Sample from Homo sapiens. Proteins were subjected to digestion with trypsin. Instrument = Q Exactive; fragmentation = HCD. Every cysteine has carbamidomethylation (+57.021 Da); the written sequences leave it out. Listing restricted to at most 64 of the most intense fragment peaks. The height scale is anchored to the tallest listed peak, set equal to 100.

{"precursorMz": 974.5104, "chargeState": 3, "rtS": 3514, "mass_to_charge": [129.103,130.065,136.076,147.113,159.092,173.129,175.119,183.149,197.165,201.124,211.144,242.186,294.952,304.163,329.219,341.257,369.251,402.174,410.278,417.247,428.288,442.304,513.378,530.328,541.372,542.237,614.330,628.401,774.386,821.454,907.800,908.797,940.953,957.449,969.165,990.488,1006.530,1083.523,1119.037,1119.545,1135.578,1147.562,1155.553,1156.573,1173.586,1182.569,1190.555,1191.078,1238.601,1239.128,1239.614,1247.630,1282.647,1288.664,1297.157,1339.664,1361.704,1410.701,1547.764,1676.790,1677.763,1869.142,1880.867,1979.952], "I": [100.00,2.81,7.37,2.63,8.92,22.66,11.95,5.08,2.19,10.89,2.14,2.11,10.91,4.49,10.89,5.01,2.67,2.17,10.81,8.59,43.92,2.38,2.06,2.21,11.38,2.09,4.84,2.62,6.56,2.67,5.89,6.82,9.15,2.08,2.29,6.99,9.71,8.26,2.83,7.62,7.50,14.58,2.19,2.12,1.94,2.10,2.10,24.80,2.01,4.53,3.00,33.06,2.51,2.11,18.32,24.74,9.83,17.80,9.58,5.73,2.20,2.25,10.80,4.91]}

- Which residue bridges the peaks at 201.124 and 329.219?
  Gap 128.095: lysine (K), residue mass 128.095.

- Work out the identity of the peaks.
  175.119 = y1 | 304.163 = y2 | 417.247 = y3 | 530.328 = y4 | 821.454 = y6 | 1006.530 = y8 | 1135.578 = y9 | 1282.647 = y10 | 1339.664 = y11 | 1410.701 = y12 | 1547.764 = y13 | 774.386 = y13^2+ | 1676.790 = y14 | 1880.867 = y16 | 940.953 = y16^2+ | 1979.952 = y17 | 990.488 = y17^2+ | 1083.523 = y18^2+ | 1119.037 = y19^2+ | 1147.562 = y20^2+ | 1191.078 = y21^2+ | 1247.630 = y22^2+ | 1297.157 = y23^2+ | 907.800 = y24^3+ | 201.124 = b2 | 329.219 = b3 | 428.288 = b4 | 541.372 = b5 | 628.401 = b6 | 1182.569 = y21-NH3^2+ | 1238.601 = y22-H2O^2+ | 410.278 = b4-H2O | 173.129 = a2 | 513.378 = a5 | 242.186 = internal LK | 341.257 = internal LKV | 136.076 = imm. Y | 159.092 = imm. W

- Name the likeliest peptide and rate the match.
  SLKVLSGAWVGFEHAGFQ[Deamidated]GQQYILER
Reliability: 95%
Alternative assignments: -